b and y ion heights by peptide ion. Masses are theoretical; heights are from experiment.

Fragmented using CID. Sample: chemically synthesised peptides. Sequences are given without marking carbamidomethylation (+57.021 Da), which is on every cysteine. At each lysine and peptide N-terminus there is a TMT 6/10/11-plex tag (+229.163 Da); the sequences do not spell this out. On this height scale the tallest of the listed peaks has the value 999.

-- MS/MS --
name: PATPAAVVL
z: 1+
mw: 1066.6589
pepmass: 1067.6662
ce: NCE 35
m/z|intensità|assegnazione
936.572|999|b8
837.503|989|b7
738.435|539|b6
499.308|410|b3
667.398|180|b5
398.260|110|b2
569.366|30|y6

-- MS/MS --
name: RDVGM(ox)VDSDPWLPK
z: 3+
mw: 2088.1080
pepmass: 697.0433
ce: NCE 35
m/z|intensità|assegnazione
610.793|999|b9(2+)
869.545|609|y5
473.328|460|y2
808.901|320|b12(2+)
509.763|260|b7(2+)
752.359|100|b11(2+)
376.276|90|y1
586.413|80|y3
1071.604|60|y7
435.276|50|y5(2+)
794.916|50|y12(2+)
1220.578|50|b9
659.319|40|b10(2+)
772.492|40|y4
501.298|30|b2
643.353|30|y9(2+)
553.279|20|b8(2+)
657.388|20|b4
1018.519|20|b7
237.168|10|y2(2+)
600.367|10|b3
852.429|10|y13(2+)
857.427|10|b13(2+)
984.572|10|y6

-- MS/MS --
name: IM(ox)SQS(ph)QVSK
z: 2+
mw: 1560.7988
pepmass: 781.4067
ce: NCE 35
m/z|intensità|assegnazione
690.435|999|y4
463.308|869|y2
376.276|599|y1
705.380|500|b4
343.254|410|b1
562.376|390|y3
1099.506|370|b7
490.290|340|b2
1072.524|260|y7
1219.559|260|y8
857.433|200|y5
1186.538|190|b8
577.322|150|b3
610.283|130|y8(2+)
536.766|110|y7(2+)
1000.437|50|b6
345.721|40|y4(2+)
872.379|40|b5
429.220|30|y5(2+)
985.492|30|y6

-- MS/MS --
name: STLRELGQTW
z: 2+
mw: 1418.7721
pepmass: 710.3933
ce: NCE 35
m/z|intensità|assegnazione
608.348|999|b9(2+)
557.825|908|b8(2+)
687.435|340|b4
1114.642|318|b8
306.145|204|y2
408.742|204|b5(2+)
1103.584|204|y9
986.583|182|b7
531.334|159|b3
929.562|159|b6
493.795|136|b7(2+)
816.478|136|b5
1002.537|136|y8
317.202|114|b1
465.285|114|b6(2+)
889.453|114|y7
418.250|91|b2
1215.689|68|b9
205.097|45|y1
552.296|45|y9(2+)
604.309|45|y5

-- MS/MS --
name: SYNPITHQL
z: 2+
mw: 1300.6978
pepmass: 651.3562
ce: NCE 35
m/z|intensità|assegnazione
585.809|999|b8(2+)
905.493|589|b6
804.445|549|b5
594.308|460|b3
521.780|190|b7(2+)
397.219|180|y3
498.267|160|y4
1042.552|150|b7
708.404|100|y6
480.266|60|b2
691.361|60|b4
260.160|50|y2
249.637|40|y4(2+)
317.202|20|b1
611.351|20|y5
822.447|20|y7
985.510|10|y8